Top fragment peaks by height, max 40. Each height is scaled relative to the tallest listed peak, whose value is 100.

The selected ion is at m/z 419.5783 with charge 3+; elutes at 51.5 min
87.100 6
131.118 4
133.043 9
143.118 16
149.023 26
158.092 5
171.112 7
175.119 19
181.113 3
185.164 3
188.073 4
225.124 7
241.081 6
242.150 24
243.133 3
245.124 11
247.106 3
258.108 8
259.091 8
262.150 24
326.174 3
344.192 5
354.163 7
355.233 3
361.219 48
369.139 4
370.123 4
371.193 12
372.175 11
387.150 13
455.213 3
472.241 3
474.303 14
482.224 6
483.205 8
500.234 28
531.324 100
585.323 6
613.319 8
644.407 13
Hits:
#1 IQEEILGLVSR, secure
Formula: C55H97N15O18 | Calculated monoisotopic mass: 1255.7136 Da | Intensity explained: 86% | Protein match: N-terminal acetyltransferase B complex subunit MDM20 (MDM20, Q12387) | Taxon: Saccharomyces cerevisiae | Observed mass: 1255.713 Da
Fragment assignments:
175.119 y1
262.150 y2
361.219 y3
181.113 y3²⁺
474.303 y4
531.324 y5
644.407 y6
242.150 b2
371.193 b3
500.234 b4
613.319 b5
158.092 y1-NH3
245.124 y2-NH3
344.192 y3-NH3
225.124 b2-NH3
354.163 b3-NH3
482.224 b4-H2O
483.205 b4-NH3
472.241 a4
585.323 a5
143.118 internal-LG-CO
171.112 internal-LG
241.081 internal-EE-H2O
243.133 internal-EI
258.108 internal-QE
259.091 internal-EE
369.139 internal-QEE-H2O
372.175 internal-EEI
387.150 internal-QEE

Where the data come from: The sample analysed here came from Saccharomyces cerevisiae. Experimental condition: strain: BY4741; material: cells; genotype: NAT3-protein A tagged; treatment: bait Nat3p (NatB); extract: IgG affinity purification of translating ribosomes (sel-TRAP). Proteolysis: trypsin. Spectra from Q Exactive, fragmentation method HCD.